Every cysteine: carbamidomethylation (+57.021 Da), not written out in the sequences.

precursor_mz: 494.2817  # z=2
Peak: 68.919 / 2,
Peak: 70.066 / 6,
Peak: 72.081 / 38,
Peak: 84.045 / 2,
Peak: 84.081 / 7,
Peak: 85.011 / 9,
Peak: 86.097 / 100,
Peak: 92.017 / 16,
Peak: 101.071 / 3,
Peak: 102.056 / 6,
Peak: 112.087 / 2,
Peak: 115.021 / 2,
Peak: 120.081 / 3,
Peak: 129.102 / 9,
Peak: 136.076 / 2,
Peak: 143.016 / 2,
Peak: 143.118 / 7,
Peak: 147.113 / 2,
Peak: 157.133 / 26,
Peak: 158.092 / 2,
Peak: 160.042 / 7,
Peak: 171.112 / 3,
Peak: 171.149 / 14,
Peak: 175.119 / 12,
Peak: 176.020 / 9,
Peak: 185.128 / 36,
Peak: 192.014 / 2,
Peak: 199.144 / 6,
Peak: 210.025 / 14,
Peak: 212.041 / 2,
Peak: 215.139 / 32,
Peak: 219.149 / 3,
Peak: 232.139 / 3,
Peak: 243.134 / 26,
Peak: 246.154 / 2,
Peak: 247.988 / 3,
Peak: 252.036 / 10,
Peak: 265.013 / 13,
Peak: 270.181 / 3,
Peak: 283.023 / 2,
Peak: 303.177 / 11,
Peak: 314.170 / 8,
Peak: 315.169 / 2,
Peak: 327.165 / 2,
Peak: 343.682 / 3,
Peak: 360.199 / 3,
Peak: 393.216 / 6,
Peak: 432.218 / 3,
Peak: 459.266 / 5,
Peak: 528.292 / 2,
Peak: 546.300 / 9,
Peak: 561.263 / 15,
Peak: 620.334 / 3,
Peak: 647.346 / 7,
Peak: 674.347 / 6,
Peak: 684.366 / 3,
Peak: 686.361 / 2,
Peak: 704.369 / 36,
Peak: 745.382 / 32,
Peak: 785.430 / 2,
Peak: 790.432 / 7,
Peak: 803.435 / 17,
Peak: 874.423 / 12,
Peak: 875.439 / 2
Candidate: LAVGTSVQGR (99%)
Mods: none
Elemental formula: C41H74N14O14
Mass error: -2.1 ppm
Matched intensity: 51%
Taxon: Pseudomonas aeruginosa
Precursor neutral mass: 986.549 Da
Stretches of unproven order: L1-A2
What each peak is: {"Imm-V": 72.08, "Imm-Q-17": 84.05, "Imm-L/I": 86.10, "Imm-Q": 101.07, "Imm-R-17": 112.09, "internal AV-28": 143.12, "a2": 157.13, "y1-17": 158.09, "internal AV": 171.11, "y1": 175.12, "b2": 185.13, "y2": 232.14, "y6-18^2+": 315.17, "y7-18^2+": 343.68, "y3": 360.20, "y8-18^2+": 393.22, "y4": 459.27, "y5-18": 528.29, "y5": 546.30, "y6": 647.35, "y7-18": 686.36, "y7": 704.37, "y8-18": 785.43, "y8": 803.44}
Likely interfering peptide: IEALEEQR (2+, m/z 494.26): b2 243.13, y2 303.18, b3 314.17, y3 432.22, y4 561.26, y5 674.35, y6 745.38, y7 874.42

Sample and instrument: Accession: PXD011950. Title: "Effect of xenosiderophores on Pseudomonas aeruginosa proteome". In terms of species, the sample is from Pseudomonas aeruginosa PAO1. The digest was prepared with trypsin. What were the spectra measured on? Q Exactive.